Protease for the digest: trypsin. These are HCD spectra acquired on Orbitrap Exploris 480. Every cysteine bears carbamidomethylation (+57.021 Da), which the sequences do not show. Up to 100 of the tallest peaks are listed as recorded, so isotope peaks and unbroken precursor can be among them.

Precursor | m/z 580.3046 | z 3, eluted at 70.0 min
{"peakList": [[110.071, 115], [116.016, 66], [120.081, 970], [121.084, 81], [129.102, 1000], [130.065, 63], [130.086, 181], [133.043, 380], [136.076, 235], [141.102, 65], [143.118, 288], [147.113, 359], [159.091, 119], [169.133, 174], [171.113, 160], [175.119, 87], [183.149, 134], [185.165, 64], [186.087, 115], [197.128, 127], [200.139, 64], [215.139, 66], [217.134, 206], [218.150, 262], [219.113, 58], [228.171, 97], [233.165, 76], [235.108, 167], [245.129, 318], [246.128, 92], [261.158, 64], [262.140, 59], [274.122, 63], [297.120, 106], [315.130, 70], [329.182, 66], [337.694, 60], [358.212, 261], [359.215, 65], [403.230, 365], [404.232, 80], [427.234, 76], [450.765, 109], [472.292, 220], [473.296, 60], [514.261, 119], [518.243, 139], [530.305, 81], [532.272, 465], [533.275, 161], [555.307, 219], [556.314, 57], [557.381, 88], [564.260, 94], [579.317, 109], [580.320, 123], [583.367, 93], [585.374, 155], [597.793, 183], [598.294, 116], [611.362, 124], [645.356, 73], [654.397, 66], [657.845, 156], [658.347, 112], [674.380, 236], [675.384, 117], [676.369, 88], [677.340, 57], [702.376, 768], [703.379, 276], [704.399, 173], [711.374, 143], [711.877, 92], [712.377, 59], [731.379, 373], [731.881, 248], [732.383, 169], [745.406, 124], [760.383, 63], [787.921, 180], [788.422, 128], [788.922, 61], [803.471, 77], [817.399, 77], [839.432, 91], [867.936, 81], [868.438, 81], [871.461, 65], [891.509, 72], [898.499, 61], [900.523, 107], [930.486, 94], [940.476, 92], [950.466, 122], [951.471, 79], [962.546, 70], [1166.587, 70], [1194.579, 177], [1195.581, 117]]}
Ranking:
1. MRIPGFPTYTEWLK - 0.99
Elemental formula: C83H123N19O20S
Precursor mass error: +0.4 ppm
Intensity explained: 35%
Cleavages seen: 6 of 13
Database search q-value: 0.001
Observed mass: 1737.892 Da
Marked peaks:
120.081 F immonium
121.084 F immonium iso1
129.102 y1-H2O
130.086 y1-NH3
136.076 Y immonium
147.113 y1
159.091 W immonium
532.272 b9 2+
555.307 b5
556.314 b5 iso1
674.380 a6
675.384 a6 iso1
676.369 y5
702.376 b6
703.379 b6 iso1
839.432 y6
940.476 y7
1166.587 y9-H2O